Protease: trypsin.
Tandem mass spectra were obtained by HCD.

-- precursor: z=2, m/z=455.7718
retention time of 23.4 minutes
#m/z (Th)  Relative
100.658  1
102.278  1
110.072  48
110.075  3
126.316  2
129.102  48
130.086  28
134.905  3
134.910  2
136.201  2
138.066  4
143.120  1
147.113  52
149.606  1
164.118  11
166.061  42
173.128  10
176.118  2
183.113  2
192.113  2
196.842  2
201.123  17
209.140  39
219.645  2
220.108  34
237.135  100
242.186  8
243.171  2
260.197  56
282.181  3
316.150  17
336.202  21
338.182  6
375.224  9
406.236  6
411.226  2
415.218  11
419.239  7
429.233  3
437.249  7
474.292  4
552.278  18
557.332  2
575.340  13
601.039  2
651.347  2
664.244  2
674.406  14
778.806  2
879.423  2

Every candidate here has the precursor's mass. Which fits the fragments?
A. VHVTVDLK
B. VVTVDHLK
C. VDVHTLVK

Best fit: A
Matched b and y ions by option: 11 for A, 4 for B and 3 for C.

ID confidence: confident, 99%
Identified fragments: {"y1 +K": 147.113, "y2 +L": 260.197, "y3 +D": 375.224, "y4 +V": 474.292, "y5 +T": 575.340, "y6 +V": 674.406, "y7++ +H": 406.236, "b2 +VH": 237.135, "b3 +V": 336.202, "b4 +T": 437.249, "b6 +VD": 651.347, "y1-H2O": 129.102, "y1-NH3": 130.086, "y2-H2O": 242.186, "y2-NH3": 243.171, "y5-H2O": 557.332, "b4-H2O": 419.239, "a2": 209.140, "int. VT-CO": 173.128, "int. VT-H2O": 183.113, "int. VT": 201.123, "int. TVD": 316.150, "int. HVT": 338.182, "int. VTVD": 415.218, "int. TVDL": 429.233, "Imm-H": 110.072}